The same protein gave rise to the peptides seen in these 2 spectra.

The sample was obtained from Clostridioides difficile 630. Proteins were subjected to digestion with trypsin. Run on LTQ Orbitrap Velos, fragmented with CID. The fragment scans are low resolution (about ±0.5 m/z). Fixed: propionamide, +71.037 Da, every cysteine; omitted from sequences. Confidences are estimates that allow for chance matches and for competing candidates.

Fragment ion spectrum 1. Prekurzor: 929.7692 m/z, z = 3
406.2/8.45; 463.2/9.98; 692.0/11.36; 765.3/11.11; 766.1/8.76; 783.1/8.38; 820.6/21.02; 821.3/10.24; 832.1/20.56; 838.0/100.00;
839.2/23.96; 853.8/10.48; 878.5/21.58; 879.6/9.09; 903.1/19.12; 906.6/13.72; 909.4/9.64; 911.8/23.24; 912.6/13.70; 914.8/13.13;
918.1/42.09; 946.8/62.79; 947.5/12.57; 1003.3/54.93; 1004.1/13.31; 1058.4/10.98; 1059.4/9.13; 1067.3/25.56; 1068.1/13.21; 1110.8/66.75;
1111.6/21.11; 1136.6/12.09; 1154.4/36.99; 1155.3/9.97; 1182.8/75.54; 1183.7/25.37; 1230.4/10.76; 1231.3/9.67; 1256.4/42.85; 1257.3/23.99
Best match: EFFGSSQLSQFM[Oxidation]DQTNPLSELTHK 99%
Assigned peaks:
406.2/8.45 b3-H2O+; 463.2/9.98 b4-H2O+ or y8++; 692.0/11.36 y12++; 765.3/11.11 y13++ or b7-H2O+; 766.1/8.76 ?; 783.1/8.38 ?; 820.6/21.02 ?; 821.3/10.24 ?; 832.1/20.56 ?; 838.0/100.00 y22+++;
839.2/23.96 ?; 853.8/10.48 ?; 878.5/21.58 b8-H2O+; 879.6/9.09 b8-H2O+ isotope; 903.1/19.12 y15++; 906.6/13.72 y8-H2O+; 909.4/9.64 ?; 911.8/23.24 ?; 912.6/13.70 ?; 914.8/13.13 ?;
918.1/42.09 ?; 946.8/62.79 y16++; 947.5/12.57 ?; 1003.3/54.93 y17++; 1004.1/13.31 ?; 1058.4/10.98 ?; 1059.4/9.13 ?; 1067.3/25.56 y18++; 1068.1/13.21 ?; 1110.8/66.75 y19++;
1111.6/21.11 ?; 1136.6/12.09 b20-H2O++; 1154.4/36.99 y20++; 1155.3/9.97 ?; 1182.8/75.54 y21++; 1183.7/25.37 ?; 1230.4/10.76 ?; 1231.3/9.67 ?; 1256.4/42.85 y22++; 1257.3/23.99 ?

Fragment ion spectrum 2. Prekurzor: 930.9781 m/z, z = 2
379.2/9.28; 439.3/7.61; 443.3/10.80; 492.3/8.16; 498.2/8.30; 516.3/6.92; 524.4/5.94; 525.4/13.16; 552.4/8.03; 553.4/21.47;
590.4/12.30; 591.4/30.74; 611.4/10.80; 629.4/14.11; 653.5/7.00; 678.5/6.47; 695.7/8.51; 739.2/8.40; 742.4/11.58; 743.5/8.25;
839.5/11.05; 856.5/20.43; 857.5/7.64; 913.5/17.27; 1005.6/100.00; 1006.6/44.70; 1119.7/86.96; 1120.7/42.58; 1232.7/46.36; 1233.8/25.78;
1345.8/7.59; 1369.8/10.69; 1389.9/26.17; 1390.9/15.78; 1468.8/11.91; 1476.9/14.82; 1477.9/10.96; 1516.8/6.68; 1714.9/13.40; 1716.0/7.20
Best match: ISAEDIINPETGEVFVK 90%
Assigned peaks:
379.2/9.28 ?; 439.3/7.61 ?; 443.3/10.80 ?; 492.3/8.16 y4+; 498.2/8.30 b5-H2O+; 516.3/6.92 b5+; 524.4/5.94 ?; 525.4/13.16 ?; 552.4/8.03 ?; 553.4/21.47 ?;
590.4/12.30 ?; 591.4/30.74 ?; 611.4/10.80 b6-H2O+; 629.4/14.11 b6+; 653.5/7.00 ?; 678.5/6.47 y6+; 695.7/8.51 ?; 739.2/8.40 ?; 742.4/11.58 b7+; 743.5/8.25 ?;
839.5/11.05 b8-NH3+; 856.5/20.43 b8+; 857.5/7.64 b8+ isotope; 913.5/17.27 ?; 1005.6/100.00 y9+; 1006.6/44.70 y9+ isotope; 1119.7/86.96 y10+; 1120.7/42.58 y10+ isotope; 1232.7/46.36 y11+; 1233.8/25.78 y11+ isotope;
1345.8/7.59 y12+; 1369.8/10.69 b13+; 1389.9/26.17 ?; 1390.9/15.78 ?; 1468.8/11.91 b14+; 1476.9/14.82 ?; 1477.9/10.96 ?; 1516.8/6.68 ?; 1714.9/13.40 b16+; 1716.0/7.20 b16+ isotope

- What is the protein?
  DNA-directed RNA polymerase subunit beta (rpoB, Q18CF1).

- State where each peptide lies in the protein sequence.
  ISAEDIINPETGEVFVK (288-304), EFFGSSQLSQFMDQTNPLSELTHK (480-503).

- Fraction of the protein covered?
  The protein has 1238 residues and they cover 41 of them (3%).